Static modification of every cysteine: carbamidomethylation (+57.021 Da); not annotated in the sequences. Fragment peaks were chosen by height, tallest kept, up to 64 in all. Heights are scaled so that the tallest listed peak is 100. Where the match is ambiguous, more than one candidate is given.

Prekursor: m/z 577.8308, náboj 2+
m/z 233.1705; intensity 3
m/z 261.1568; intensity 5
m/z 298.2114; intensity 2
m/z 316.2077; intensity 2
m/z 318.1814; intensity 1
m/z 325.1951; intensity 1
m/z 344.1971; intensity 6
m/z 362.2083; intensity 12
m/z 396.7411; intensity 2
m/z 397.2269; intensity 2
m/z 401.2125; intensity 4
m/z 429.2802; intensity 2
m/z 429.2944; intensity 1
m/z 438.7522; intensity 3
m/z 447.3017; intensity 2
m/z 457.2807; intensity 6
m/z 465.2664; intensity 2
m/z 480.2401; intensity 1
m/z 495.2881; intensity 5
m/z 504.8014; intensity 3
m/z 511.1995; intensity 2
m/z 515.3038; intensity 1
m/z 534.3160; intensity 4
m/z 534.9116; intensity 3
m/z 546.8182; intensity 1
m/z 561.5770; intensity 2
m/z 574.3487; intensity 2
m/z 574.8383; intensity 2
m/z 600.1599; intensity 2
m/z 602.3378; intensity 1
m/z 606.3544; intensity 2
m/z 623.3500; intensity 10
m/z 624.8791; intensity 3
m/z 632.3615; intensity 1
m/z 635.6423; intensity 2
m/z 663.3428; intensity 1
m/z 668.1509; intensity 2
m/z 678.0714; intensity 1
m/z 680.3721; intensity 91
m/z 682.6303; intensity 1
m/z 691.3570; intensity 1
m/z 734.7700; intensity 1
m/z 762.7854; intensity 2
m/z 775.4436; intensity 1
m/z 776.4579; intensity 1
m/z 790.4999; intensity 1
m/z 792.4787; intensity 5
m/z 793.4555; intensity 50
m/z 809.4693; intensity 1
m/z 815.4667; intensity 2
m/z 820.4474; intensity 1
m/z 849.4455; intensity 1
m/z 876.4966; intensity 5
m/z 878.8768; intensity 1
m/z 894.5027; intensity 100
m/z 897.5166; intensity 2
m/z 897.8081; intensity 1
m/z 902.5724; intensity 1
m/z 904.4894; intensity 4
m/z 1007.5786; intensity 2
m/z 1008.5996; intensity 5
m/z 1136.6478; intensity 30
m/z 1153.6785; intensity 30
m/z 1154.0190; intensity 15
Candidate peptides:
1. FLTLGSK[hydroxyisobutyryl]FR 90%
PTMs: hydroxyisobutyrylation on K7 | Theoretical neutral mass: 1153.6495 Da | Precursor error: -2.2 ppm | Cleavages seen: 5 of 8 | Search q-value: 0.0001 | Observed mass: 1153.647 Da
Ions assigned:
y4: 623.3500
y5: 680.3721
y6: 793.4555
y6^2+: 397.2269
y7: 894.5027
y8: 1007.5786
b2: 261.1568
b3: 362.2083
y5-NH3: 663.3428
y6-H2O: 775.4436
y7-H2O: 876.4966
y7-H2O^2+: 438.7522
y8-H2O^2+: 495.2881
b3-H2O: 344.1971
b4-H2O: 457.2807
b7-H2O: 815.4667

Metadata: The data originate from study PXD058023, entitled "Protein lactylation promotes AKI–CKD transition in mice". organism=Mus musculus. Conditions of this sample: material: kidney. Peptides were generated by digestion with trypsin. The instrument used was timsTOF Pro. Fragments with a clear isotope pattern were recalculated as singly charged ions.